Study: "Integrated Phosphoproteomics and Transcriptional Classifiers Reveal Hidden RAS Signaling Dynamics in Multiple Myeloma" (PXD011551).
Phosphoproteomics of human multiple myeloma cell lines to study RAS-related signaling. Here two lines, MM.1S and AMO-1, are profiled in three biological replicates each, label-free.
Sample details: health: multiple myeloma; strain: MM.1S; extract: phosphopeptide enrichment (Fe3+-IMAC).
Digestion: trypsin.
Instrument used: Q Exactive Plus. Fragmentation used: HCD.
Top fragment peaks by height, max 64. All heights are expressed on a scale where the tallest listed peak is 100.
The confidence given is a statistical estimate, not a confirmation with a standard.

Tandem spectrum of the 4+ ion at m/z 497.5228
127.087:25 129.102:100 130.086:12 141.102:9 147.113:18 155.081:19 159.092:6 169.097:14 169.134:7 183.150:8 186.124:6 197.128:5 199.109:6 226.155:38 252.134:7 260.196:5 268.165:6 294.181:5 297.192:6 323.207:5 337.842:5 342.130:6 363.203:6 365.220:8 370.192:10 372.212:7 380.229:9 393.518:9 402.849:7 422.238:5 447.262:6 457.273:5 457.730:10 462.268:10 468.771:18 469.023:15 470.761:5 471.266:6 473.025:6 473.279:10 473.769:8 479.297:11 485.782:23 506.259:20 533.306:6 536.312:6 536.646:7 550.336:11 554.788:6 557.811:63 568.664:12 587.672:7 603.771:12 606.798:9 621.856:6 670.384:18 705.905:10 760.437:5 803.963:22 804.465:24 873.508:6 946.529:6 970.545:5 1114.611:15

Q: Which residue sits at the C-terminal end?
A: K (lysine).

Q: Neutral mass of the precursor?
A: With 1.00728 as the proton mass, (m/z − 1.00728) × 4 = 1986.062 Da.

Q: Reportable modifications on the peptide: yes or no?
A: Yes, the peptide has phosphorylation on S15.

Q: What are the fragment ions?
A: {"y1-H2O": 129.102, "y9-H3PO4^2": 557.811, "y14-H3PO4^2 13C": 804.465, "y14-H3PO4^2": 803.963, "y11-H3PO4^2": 670.384, "y1": 147.113, "y9-H3PO4": 1114.611, "b2-NH3": 169.097, "y1-NH3": 130.086, "b6": 550.336, "b5": 479.297, "prec-H3PO4^4 13C": 473.279, "b5-NH3": 462.268, "y12-H3PO4^2": 705.905, "y9^2": 606.798, "b4": 380.229, "y7-H3PO4^2": 473.769, "int(PPVA)": 365.220, "int(GPP)": 252.134, "y10-H3PO4^2": 621.856, "prec-H3PO4^4": 473.025, "b4-NH3": 363.203, "b6-NH3": 533.306, "y7-H3PO4": 946.529, "b2": 186.124, "int(APK)": 297.192, "int(PVA)": 268.165, "imm. W": 159.092, "y4-H3PO4": 457.273, "int(PKP)": 323.207, "int(PPV)": 294.181, "y2": 260.196}

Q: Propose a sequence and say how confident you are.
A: KGPPVAPKPAWFRQS[Phospho]LK [very high, 99%]

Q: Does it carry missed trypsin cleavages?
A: 2 found, after K1 and R13.

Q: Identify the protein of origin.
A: Pro-interleukin-16 (IL16, Q14005), residues 781 to 797.

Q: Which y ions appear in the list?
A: y1, y2 and y9.

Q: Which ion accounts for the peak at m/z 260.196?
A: Peak at m/z 260.196, assigned y2: the last 2 residues (LK), charge 1+.